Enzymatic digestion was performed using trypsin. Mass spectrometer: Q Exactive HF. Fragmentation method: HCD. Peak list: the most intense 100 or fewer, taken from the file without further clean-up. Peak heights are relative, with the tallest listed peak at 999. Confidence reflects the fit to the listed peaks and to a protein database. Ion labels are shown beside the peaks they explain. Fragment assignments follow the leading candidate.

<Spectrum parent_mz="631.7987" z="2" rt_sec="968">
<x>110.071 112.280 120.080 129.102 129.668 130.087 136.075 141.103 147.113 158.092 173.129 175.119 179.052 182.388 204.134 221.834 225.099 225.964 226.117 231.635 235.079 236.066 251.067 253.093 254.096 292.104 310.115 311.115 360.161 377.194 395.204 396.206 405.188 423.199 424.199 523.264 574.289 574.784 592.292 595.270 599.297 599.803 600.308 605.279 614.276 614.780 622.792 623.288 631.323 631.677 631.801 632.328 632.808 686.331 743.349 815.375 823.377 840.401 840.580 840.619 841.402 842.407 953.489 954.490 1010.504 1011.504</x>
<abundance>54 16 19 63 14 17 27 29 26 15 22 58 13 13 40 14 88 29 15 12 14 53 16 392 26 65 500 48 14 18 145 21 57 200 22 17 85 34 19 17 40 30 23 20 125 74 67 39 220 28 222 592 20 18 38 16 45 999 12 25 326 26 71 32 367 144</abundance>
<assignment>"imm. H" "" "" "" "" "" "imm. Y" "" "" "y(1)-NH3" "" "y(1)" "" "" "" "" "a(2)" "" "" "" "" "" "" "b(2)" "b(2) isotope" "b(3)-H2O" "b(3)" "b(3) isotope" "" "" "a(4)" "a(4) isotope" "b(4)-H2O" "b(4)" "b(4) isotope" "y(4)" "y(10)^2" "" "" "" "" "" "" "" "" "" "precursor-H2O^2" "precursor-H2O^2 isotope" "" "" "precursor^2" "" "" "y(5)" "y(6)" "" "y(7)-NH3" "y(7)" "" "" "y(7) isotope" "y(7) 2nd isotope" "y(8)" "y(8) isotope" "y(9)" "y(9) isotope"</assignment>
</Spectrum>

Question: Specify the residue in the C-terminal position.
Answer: Residue: arginine (R).

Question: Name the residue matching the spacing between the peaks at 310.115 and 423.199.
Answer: Measured gap 113.084 versus residue mass 113.084: a match to leucine or isoleucine (L/I).

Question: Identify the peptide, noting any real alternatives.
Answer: DHGLPGYNAYR [0.99]

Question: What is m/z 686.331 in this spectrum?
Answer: m/z 686.331 is labelled y(5), which refers to the last 5 residues (YNAYR), charge 1+.

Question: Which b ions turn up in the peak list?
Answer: b2, b3 and b4.